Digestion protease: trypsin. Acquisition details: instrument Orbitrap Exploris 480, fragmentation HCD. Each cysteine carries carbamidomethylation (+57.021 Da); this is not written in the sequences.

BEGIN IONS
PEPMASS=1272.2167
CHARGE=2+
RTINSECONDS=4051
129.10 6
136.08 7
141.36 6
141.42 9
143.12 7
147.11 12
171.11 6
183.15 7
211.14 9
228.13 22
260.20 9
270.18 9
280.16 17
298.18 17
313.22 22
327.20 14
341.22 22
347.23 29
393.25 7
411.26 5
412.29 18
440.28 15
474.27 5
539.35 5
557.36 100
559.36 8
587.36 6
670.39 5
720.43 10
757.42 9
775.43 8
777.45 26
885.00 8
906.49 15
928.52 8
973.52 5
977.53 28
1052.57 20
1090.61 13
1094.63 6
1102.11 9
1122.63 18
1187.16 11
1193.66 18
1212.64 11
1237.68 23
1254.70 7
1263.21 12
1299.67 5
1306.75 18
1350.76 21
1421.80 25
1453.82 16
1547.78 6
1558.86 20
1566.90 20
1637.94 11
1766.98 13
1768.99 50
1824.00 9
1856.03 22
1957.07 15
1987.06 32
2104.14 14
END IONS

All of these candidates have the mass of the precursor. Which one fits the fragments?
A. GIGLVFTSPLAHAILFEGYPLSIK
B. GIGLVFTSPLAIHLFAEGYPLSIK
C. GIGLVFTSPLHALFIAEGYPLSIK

C: GIGLVFTSPLHALFIAEGYPLSIK.

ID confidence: 0.99
Annotated peaks:
* 147.11 = y1
* 260.20 = y2
* 347.23 = y3
* 557.36 = y5
* 720.43 = y6
* 777.45 = y7
* 906.49 = y8
* 977.53 = y9
* 1090.61 = y10
* 1237.68 = y11
* 1350.76 = y12
* 1421.80 = y13
* 1558.86 = y14
* 1768.99 = y16
* 885.00 = y16 2+
* 1856.03 = y17
* 928.52 = y17 2+
* 1957.07 = y18
* 2104.14 = y19
* 1052.57 = y19 2+
* 1102.11 = y20 2+
* 1187.16 = y22 2+
* 171.11 = b2
* 228.13 = b3
* 341.22 = b4
* 440.28 = b5
* 587.36 = b6
* 775.43 = b8
* 1122.63 = b11
* 1193.66 = b12
* 1306.75 = b13
* 1453.82 = b14
* 1566.90 = b15
* 1637.94 = b16
* 1766.98 = b17
* 1824.00 = b18
* 1987.06 = b19
* 129.10 = y1-H2O
* 539.35 = y5-H2O
* 670.39 = b7-H2O
* 757.42 = b8-H2O
* 143.12 = a2
* 313.22 = a4
* 412.29 = a5
* 559.36 = a6
* 1094.63 = a11
* 1263.21 = parent-H2O 2+
* 183.15 = int. PL-CO
* 211.14 = int. PL
* 270.18 = int. GLV
* 280.16 = int. SPL-H2O
* 298.18 = int. SPL
* 411.26 = int. PLSI
* 136.08 = immonium Y